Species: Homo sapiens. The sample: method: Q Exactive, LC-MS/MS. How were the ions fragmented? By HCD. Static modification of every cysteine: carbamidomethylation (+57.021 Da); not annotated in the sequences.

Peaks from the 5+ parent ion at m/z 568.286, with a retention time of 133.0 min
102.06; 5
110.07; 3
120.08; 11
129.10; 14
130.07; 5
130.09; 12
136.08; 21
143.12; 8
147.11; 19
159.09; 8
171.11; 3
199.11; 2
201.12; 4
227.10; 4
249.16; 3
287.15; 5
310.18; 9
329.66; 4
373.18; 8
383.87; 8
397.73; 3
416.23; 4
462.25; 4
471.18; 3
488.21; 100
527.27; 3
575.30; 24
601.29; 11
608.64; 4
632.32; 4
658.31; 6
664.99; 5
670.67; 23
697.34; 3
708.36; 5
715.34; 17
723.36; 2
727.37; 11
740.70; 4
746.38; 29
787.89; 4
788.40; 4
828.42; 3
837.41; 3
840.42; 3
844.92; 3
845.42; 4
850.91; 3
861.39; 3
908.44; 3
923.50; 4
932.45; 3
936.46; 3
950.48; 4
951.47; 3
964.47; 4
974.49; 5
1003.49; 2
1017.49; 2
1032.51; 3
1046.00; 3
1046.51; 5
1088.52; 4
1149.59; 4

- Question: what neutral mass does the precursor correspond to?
  2836.394 Da, from (m/z − 1.00728) × 5.

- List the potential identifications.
  RTDDIGGLWRFQENPEEGRASIYK (near certain, 99%)

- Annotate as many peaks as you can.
  147.11  y1
310.18  y2
397.73  y7^2
923.50  y8
462.25  y8^2
1149.59  y10
575.30  y10^2
383.87  y10^3
632.32  y11^2
608.64  y15^3
670.67  y16^3
708.36  y17^3
727.37  y18^3
746.38  y19^3
373.18  b3
488.21  b4
601.29  b5
658.31  b6
329.66  b6^2
715.34  b7
828.42  b8
723.36  b12^2
787.89  b13^2
844.92  b14^2
129.10  y1-H2O
130.09  y1-NH3
471.18  b4-NH3
143.12  internal IG-CO
171.11  internal IG
199.11  internal PE-CO
201.12  internal SI
227.10  internal PE
102.06  immonium E
120.08  immonium F
136.08  immonium Y
159.09  immonium W
788.40  b13^2 M+1
845.42  b14^2 M+1